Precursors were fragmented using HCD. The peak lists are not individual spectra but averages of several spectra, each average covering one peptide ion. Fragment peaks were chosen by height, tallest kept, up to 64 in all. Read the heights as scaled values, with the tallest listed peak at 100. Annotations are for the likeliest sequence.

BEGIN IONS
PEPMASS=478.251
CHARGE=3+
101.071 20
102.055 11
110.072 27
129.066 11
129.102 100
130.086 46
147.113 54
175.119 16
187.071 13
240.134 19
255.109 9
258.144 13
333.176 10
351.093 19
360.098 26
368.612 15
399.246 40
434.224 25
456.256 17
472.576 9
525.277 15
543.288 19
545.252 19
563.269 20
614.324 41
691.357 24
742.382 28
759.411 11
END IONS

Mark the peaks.
mz,ion
147.11,y1
333.18,y3
434.22,y4
563.27,y5
691.36,y6
456.26,b4
543.29,b5
614.32,b6
742.38,b7
129.10,y1-H2O
130.09,y1-NH3
258.14,y2-H2O
545.25,y5-H2O
255.11,b2-NH3
525.28,b5-H2O
472.58,precursor-NH3+++
187.07,internal-GE
101.07,imm Q
102.06,imm E

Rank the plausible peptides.
DRLASAQKETGEK (secure)

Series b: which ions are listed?
b4, b5, b6 and b7.

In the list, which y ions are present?
y1, y3, y4, y5 and y6.

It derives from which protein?
Acetyl-coenzyme A carboxylase carboxyl transferase subunit beta (accD, P0A9Q5), residues 93 to 105.